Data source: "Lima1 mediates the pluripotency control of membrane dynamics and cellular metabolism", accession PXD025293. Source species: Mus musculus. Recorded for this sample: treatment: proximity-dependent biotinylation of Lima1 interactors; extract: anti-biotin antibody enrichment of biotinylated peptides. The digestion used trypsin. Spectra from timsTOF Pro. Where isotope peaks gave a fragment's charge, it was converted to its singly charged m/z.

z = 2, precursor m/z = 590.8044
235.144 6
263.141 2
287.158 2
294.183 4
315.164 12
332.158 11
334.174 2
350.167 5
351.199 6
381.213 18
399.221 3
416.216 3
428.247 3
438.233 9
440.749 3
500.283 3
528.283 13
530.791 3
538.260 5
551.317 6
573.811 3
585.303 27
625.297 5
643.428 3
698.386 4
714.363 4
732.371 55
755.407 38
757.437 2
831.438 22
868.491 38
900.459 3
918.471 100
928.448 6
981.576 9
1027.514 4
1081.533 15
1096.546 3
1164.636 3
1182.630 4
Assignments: 294.183 = y2 +FK | 381.213 = y3 +S | 528.283 = y4 +F | 585.303 = y5 +G | 732.371 = y6 +F | 831.438 = y7 +V | 918.471 = y8 +S | 1081.533 = y9 +Y | 263.141 = b2 +VY | 350.167 = b3 +S | 714.363 = y6-H2O | 900.459 = y8-H2O | 332.158 = b3-H2O | 235.144 = a2 | 334.174 = SVF internal
First choice: VYSVFGFSFK, probability 0.99
Modifications: none
Elemental formula: C60H81N11O14
Calculated monoisotopic mass: 1179.5964 Da
Error: -1.9 ppm
Share of listed intensity explained: 62%
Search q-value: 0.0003
Source protein: Threonine--tRNA ligase 1, cytoplasmic (Tars1, Q9D0R2)
Position in protein: 485-494
Organism: Mus musculus
Order not fixed by the main ion series: F9-K10